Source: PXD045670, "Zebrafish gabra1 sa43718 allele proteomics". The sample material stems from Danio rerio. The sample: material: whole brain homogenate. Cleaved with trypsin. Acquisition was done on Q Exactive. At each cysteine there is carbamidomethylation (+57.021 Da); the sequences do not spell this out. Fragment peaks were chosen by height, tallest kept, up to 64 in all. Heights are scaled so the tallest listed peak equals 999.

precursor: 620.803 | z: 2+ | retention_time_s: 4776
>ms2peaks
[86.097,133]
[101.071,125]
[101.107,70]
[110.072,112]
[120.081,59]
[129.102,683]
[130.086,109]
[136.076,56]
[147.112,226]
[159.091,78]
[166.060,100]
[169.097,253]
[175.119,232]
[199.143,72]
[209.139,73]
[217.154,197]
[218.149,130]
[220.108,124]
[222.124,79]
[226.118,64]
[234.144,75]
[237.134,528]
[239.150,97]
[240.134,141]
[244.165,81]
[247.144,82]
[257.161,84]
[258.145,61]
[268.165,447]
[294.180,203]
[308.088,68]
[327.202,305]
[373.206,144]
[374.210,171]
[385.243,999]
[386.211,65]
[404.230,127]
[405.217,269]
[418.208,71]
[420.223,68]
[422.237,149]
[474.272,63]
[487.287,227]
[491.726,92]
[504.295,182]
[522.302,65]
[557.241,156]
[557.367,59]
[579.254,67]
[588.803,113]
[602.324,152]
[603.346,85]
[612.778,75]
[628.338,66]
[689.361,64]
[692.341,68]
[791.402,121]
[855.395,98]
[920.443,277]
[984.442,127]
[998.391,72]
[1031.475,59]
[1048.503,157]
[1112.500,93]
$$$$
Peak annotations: y1 at 175.119, y4 at 579.254, y5 at 692.341, y6 at 855.395, y7 at 984.442, y8 at 1112.500, b2 at 257.161, b6 at 791.402, y5-CH4SO at 628.338, y7-CH4SO at 920.443, y8-CH4SO at 1048.503, b2-H2O at 239.150, b2-NH3 at 240.134, a1 at 101.107, precursor-CH4SO(2+) at 588.803, Imm-L/I at 86.097, Imm-Q at 101.071, Imm-Y at 136.076
Sequence: KQEYLEM[Oxidation]QR
How sure: 0.90
PTMs: oxidation on M7
Molecular formula: C52H85N15O18S
Intensity explained: 22%
Measured neutral mass: 1239.591 Da
Residues the ladder does not order: M7-Q8